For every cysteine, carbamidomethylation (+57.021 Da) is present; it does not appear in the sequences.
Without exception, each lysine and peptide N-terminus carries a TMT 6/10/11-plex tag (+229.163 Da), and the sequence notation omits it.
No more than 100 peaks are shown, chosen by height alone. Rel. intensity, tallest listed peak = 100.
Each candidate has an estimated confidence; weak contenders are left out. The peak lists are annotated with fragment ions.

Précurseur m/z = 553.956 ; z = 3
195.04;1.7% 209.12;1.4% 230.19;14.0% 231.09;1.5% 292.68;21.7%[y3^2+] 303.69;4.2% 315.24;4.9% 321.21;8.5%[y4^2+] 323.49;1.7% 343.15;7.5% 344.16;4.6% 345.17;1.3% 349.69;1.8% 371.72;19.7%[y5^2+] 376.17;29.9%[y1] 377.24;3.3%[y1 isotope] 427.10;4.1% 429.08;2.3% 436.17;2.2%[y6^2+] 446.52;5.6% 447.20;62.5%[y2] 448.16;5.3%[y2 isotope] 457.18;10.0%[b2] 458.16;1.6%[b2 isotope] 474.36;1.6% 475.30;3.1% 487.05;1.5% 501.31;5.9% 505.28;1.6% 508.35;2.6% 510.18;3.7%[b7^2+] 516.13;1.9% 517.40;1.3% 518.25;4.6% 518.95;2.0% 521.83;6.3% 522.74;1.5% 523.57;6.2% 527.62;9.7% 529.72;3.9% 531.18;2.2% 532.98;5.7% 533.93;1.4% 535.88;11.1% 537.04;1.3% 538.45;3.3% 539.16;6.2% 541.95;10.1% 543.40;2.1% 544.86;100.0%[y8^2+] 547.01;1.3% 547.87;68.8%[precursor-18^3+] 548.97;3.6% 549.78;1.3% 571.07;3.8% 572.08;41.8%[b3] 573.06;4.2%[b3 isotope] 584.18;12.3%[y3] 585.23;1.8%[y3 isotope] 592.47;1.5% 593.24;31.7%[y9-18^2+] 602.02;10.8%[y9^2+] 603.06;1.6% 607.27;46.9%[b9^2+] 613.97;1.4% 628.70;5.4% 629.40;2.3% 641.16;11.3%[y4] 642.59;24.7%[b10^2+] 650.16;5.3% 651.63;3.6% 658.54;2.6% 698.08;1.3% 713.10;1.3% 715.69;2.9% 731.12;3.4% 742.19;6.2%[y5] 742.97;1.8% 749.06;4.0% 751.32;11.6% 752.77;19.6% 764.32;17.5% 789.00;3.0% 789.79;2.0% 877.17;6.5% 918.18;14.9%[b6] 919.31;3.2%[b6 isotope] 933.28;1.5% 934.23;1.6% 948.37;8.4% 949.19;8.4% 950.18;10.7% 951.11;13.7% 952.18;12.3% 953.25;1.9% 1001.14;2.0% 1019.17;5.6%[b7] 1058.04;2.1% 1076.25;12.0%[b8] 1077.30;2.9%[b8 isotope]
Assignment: NLN[Deamidated]GCETGHAK
Confidence: 90%
Next best: N[Deamidated]LNGCETGHAK 10%
The site of the modification is ambiguous.
Formula: C63[13C]8H116N18[15N]2O23S; Monoisotopic mass: 1658.8452 Da; Explained intensity: 64%; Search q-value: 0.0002; Neutral mass: 1658.846 Da

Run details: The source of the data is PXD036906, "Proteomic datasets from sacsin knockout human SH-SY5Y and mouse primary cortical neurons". Sampled organism(s): Mus musculus. The digesting enzyme was trypsin. Fragmentation was carried out by CID. The fragment scans are low resolution (about ±0.5 m/z).